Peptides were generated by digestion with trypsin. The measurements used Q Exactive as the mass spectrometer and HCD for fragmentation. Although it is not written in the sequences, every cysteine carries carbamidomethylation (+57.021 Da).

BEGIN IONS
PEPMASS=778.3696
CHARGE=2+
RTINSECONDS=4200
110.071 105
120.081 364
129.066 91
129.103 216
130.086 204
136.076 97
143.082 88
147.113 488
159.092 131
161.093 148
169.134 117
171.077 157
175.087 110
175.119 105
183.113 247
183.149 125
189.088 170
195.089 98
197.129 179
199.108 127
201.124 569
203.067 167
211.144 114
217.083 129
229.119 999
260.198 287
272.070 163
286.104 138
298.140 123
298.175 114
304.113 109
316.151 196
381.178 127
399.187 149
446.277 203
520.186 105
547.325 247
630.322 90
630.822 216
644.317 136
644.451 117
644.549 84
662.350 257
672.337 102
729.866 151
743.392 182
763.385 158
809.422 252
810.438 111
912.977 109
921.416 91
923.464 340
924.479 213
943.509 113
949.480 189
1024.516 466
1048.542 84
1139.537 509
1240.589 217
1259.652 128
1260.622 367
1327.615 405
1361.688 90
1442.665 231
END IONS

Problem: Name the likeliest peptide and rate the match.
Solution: LDSTDTNFDTWIK
Confidence in the match: 0.99

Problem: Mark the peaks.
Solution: 147.11 y1 +K | 260.20 y2 +I | 446.28 y3 +W | 547.33 y4 +T | 662.35 y5 +D | 809.42 y6 +F | 923.46 y7 +N | 1024.52 y8 +T | 1139.54 y9 +D | 1240.59 y10 +T | 1327.62 y11 +S | 229.12 b2 +LD | 316.15 b3 +S | 129.10 y1-H2O | 130.09 y1-NH3 | 298.14 b3-H2O | 399.19 b4-H2O | 201.12 a2 | 161.09 int(ST-CO) | 171.08 int(ST-H2O) | 189.09 int(ST) | 203.07 int(DS) | 217.08 int(TD) | 286.10 int(DST-H2O) | 304.11 int(DST) | 120.08 F immonium | 159.09 W immonium